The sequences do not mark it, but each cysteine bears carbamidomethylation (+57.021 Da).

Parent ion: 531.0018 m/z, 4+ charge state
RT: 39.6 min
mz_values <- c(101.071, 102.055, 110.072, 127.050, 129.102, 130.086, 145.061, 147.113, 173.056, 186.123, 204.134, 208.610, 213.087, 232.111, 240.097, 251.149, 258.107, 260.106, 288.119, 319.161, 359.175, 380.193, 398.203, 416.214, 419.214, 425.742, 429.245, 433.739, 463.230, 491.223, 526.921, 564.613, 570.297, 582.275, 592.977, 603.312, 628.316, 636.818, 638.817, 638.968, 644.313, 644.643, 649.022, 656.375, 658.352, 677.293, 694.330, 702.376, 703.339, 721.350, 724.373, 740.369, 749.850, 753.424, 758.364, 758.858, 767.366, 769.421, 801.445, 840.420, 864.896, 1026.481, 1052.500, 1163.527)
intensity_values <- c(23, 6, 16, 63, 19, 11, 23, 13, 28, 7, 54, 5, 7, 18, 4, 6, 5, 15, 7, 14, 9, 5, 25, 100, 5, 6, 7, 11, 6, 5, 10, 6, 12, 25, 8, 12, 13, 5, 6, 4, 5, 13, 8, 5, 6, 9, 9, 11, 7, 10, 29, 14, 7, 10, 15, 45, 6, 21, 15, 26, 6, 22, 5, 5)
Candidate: GDQELHGEPTRIQEDPN(+0.98)GK (secure)
Mods: deamidation on N17
Formula: C87H137N27O35
Calculated mass: 2119.9770 Da
Precursor error: +0.5 ppm
Taxon: Homo sapiens
Neutral mass: 2119.978 Da
Residues the ladder does not order: G1-D2, Q3-E4, G7-E8, P9-D15
Peak labels: 416.21 y(4) | 204.13 y(2) | 173.06 b(2) | 398.20 y(4)-18 | 101.07 Q immonium | 145.06 a(2) | 129.10 y(1)-18 | 110.07 H immonium | 319.16 y(3) | 147.11 y(1) | 628.32 y(11)(2+) | 130.09 y(1)-17 | 721.35 y(13)(2+) | 526.92 y(14)(3+) | 186.12 y(2)-18 | 564.61 y(15)(3+) | 102.06 E immonium | 419.21 y(11)(3+) | 208.61 y(4)(2+) | 380.19 int(ELH)

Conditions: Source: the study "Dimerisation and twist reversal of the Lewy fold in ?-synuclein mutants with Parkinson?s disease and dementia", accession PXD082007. The sample was obtained from Homo sapiens. The sample: material: brain; extract: sarkosyl-insoluble fraction; method: label-free LC-MS/MS, Q Exactive Plus. Proteolytic enzyme: trypsin. Fragmentation type: HCD.